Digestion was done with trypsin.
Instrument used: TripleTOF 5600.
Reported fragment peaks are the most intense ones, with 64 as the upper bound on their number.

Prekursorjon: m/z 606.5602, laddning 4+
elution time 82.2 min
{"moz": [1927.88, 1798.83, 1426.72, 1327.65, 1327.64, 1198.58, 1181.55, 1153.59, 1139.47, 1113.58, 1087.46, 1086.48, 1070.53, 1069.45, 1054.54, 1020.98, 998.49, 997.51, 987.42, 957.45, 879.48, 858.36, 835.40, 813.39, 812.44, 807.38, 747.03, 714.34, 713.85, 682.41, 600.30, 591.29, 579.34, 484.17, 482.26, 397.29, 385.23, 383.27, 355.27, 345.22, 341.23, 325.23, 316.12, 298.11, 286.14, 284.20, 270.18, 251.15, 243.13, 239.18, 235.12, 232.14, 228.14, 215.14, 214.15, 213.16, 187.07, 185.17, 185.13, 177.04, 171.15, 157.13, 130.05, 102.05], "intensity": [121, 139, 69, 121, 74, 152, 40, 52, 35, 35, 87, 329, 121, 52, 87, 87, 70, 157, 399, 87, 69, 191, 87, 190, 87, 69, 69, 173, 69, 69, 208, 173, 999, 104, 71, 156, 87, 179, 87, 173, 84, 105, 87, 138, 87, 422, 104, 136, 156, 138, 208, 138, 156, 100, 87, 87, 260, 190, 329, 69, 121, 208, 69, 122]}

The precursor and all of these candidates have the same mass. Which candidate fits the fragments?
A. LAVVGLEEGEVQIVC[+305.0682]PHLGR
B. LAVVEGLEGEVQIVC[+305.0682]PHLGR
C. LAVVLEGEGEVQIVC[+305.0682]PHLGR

Best fit: C

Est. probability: 0.90
Ions assigned: 157.13 a2; 185.13 b2; 185.17 internal VL-CO; 187.07 internal EG; 213.16 internal VL; 228.14 internal VQ; 232.14 y2; 235.12 internal PH; 243.13 internal LE; 284.20 b3; 286.14 internal GEV; 345.22 y3; 355.27 a4; 383.27 b4; 579.34 y5; 600.30 y8++; 682.41 b7; 713.85 y10++; 747.03 y18+++; 987.42 y6; 997.51 b10; 1020.98 y16++; 1069.45 y7-NH3; 1070.53 y17++; 1086.48 y7; 1327.64 y9; 1426.72 y10; 1798.83 y14; 1927.88 y15